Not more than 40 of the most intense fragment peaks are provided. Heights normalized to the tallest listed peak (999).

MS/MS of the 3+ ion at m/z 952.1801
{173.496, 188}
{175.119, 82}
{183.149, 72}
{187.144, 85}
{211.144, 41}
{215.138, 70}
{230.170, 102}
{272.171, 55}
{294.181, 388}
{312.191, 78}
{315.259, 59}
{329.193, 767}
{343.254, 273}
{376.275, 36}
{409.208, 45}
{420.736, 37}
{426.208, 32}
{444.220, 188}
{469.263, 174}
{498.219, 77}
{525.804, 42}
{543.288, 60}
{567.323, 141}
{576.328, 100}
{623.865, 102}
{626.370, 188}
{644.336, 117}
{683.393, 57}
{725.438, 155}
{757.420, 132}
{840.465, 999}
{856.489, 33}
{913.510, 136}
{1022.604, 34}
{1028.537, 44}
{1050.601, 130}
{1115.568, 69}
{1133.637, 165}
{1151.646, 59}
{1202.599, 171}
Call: (+229.16)-IPADVDPLTITSSLSSDGVLTVN(+0.98)GPR, 0.99
Chemical formula: C121[13C]4H209N30[15N]O44
Calculated mass: 2853.5174 Da
Precursor error: +0.4 ppm
Matched intensity: 84%
Bonds covered: 18 of 25
Matched peaks: {"y1": 175.119, "int. PL-CO": 183.149, "int. LT-CO": 187.144, "int. PL": 211.144, "int. LT": 215.138, "cleaved tag": 230.170, "y2": 272.171, "int. PLT-H2O": 294.181, "int. PLT": 312.191, "a1": 315.259, "y3": 329.193, "b1": 343.254, "y4-H2O": 426.208, "y4": 444.220, "int. PADVD": 498.219, "y5": 543.288, "b4": 626.370, "y6": 644.336, "b5": 725.438, "y7": 757.420, "b6": 840.465, "y8": 856.489, "y9": 913.510, "a8": 1022.604, "y10": 1028.537, "b8": 1050.601, "y11": 1115.568, "b9-H2O": 1133.637, "b9": 1151.646, "y12": 1202.599}

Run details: The sample comes from Sus scrofa domesticus. Conditions of this sample: strain: Large White; material: myocardial tissue. Cleaved with trypsin. The measurements used Orbitrap Fusion as the mass spectrometer and HCD for fragmentation.